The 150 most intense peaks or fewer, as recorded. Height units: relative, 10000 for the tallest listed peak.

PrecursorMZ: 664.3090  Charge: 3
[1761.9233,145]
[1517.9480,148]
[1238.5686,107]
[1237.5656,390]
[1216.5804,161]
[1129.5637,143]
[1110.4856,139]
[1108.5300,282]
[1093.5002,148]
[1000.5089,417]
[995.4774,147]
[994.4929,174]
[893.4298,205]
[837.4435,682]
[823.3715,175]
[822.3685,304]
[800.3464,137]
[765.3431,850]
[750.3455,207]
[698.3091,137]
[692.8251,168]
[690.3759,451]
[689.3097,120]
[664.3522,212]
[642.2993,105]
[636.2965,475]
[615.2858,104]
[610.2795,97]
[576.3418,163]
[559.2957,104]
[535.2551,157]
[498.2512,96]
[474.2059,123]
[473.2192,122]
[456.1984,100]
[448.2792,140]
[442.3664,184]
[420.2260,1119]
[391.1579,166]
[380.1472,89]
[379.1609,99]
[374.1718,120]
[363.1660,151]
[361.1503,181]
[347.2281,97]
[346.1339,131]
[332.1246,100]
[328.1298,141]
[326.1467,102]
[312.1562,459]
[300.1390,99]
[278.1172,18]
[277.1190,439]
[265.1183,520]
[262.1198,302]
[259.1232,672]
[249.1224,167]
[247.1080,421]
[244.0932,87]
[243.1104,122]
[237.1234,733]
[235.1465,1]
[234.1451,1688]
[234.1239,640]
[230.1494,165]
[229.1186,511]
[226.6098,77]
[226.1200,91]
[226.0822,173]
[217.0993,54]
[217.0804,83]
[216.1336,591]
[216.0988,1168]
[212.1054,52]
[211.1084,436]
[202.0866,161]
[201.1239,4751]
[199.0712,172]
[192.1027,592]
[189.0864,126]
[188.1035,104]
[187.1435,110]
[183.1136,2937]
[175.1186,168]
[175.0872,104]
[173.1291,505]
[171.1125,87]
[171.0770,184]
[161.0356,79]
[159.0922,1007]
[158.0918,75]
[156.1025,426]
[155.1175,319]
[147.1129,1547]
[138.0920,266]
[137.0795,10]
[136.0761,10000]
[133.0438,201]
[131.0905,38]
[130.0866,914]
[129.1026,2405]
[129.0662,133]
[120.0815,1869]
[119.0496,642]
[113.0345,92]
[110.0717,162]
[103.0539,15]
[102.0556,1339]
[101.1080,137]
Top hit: EVYTNFENTKETDWSK
Confidence in the match: 0.99
Could also be: none
Modified residues: none
Precursor error: +4.8 ppm
Bond coverage: 12 of 15
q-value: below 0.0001
Protein match: 2-hydroxyacyl-CoA dehydratase subunit D (fldB, A0A0B7GS50)
Observed mass: 1989.905 Da
Order not fixed by the main ion series: E1-V2, Y3-N5
Peak assignments: immonium K 101.1080, a1 102.0556, immonium F 120.0815, y1-H2O 129.1026, y1-NH3 130.0866, y1-NH3 isotope 131.0905, immonium Y 136.0761, immonium Y isotope 137.0795, y1 147.1129, immonium W 159.0922, int. TN-CO 188.1035, int. TD-CO 189.0864, int. TD-H2O 199.0712, a2 201.1239, b2-H2O 211.1084, int. TN 216.0988, y2-H2O 216.1336, int. TD 217.0804, int. EN-H2O 226.0822, b2 229.1186, int. TK 230.1494, int. NF-CO 234.1239, y2 234.1451, y2 isotope 235.1465, int. YT-CO 237.1234, int. EN 244.0932, int. YT-H2O 247.1080, int. FE-CO 249.1224, y4-H2O 2+ 259.1232, int. NF 262.1198, int. YT 265.1183, int. FE 277.1190, int. YTN-H2O 361.1503, int. TNF 363.1660, b3-H2O 374.1718, int. YTN 379.1609, y3 420.2260, y4 535.2551, y10-H2O 2+ 610.2795, y5 636.2965, y11 2+ 692.8251, y6 765.3431, y7 893.4298, y8 994.4929, y9 1108.5300, y10 1237.5656, y10 isotope 1238.5686

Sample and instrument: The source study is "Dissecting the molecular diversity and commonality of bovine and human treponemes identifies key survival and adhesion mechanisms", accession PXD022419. Experimental condition: material: cell pellet. Protein digestion was performed with trypsin. Tandem mass spectra were obtained on Q Exactive.